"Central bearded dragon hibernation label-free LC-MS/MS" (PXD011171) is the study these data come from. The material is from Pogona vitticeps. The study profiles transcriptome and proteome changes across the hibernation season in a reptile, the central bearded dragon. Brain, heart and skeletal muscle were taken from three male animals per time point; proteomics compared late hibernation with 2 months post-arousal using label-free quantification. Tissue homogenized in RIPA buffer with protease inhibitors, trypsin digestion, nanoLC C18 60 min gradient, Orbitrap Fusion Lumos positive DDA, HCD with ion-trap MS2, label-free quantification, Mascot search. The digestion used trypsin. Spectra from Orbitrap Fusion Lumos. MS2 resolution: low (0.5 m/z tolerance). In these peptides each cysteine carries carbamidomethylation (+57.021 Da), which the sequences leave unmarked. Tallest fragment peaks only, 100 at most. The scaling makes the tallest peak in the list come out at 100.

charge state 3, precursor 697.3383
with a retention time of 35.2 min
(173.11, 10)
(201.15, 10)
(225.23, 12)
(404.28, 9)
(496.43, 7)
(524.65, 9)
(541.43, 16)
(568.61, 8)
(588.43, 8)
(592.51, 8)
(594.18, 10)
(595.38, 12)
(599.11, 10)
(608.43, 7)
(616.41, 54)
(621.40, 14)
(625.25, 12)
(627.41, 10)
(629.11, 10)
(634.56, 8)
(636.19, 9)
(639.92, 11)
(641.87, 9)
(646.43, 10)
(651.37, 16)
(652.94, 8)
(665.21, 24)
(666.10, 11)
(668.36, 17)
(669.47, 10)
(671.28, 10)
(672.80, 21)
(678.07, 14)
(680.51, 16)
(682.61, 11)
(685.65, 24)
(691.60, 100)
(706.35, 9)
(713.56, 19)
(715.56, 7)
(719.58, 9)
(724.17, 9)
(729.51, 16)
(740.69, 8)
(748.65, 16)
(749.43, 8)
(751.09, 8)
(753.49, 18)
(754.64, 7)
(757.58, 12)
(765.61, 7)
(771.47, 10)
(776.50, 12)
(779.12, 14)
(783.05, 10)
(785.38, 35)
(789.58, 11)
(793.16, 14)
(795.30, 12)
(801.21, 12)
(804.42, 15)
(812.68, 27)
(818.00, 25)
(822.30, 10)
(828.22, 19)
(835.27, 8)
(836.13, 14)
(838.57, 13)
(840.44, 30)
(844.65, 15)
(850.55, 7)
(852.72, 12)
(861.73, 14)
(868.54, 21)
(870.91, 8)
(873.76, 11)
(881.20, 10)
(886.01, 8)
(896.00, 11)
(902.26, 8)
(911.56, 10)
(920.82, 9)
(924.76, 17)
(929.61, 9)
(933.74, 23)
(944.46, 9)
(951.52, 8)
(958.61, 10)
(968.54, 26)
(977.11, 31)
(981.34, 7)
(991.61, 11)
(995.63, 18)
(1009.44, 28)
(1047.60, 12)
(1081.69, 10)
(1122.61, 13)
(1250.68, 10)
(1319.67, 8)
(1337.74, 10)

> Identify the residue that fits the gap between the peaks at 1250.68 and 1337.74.
gap=87.06; residue=serine (S); residue mass=87.03

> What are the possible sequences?
HSQLQATQDIQSHPDTQR - very strong

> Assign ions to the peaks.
{"b2": 225.23, "y3": 404.28, "b9-H2O^2+": 496.43, "y9^2+": 541.43, "y10^2+": 599.11, "y5": 616.41, "parent-H2O^3+": 691.60, "y12^2+": 713.56, "y6": 753.49, "y6 13C": 754.64, "y7": 840.44, "y16^2+": 933.74, "y8-NH3": 951.52, "b17^2+": 958.61, "y8": 968.54, "y17^2+": 977.11, "b9": 1009.44, "y9": 1081.69, "b10": 1122.61, "b11": 1250.68, "b12-H2O": 1319.67, "b12": 1337.74}

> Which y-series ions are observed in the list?
y3, y5, y6, y7, y8, y9, y10, y12, y16 and y17.